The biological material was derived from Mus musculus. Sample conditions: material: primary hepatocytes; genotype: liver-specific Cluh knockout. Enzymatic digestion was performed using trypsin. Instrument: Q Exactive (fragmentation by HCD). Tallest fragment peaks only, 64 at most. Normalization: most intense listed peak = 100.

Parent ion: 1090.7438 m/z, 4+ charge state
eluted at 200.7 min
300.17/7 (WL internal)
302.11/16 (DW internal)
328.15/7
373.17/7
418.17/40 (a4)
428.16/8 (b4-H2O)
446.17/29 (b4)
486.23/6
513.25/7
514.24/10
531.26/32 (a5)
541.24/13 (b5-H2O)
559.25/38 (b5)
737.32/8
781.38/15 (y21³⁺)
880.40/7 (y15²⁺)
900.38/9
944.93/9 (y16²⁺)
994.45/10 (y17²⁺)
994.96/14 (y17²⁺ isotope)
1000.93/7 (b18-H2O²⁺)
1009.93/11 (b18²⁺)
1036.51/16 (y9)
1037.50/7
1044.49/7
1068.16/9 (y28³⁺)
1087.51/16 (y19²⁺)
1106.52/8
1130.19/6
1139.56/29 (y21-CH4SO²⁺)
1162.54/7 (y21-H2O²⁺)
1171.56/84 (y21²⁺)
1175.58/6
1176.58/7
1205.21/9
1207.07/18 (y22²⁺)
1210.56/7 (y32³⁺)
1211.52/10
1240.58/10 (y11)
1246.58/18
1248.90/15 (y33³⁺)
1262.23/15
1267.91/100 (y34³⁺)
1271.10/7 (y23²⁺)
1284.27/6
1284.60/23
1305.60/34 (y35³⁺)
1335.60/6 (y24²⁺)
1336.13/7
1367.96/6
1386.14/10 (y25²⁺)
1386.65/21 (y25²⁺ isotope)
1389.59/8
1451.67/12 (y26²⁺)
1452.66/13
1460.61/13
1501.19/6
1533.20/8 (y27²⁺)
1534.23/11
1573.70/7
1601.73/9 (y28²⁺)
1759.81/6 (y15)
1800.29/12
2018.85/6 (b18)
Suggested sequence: GSDWLGDQDAIHYMTEQAPASVVELENYGM(ox)PFSRTEDGK
Probability: 90%
Runners-up: -
Modifications: oxidation on M30
Molecular formula: C188H279N49O67S2
Calculated mass: 4358.9372 Da
Share of listed intensity explained: 73%
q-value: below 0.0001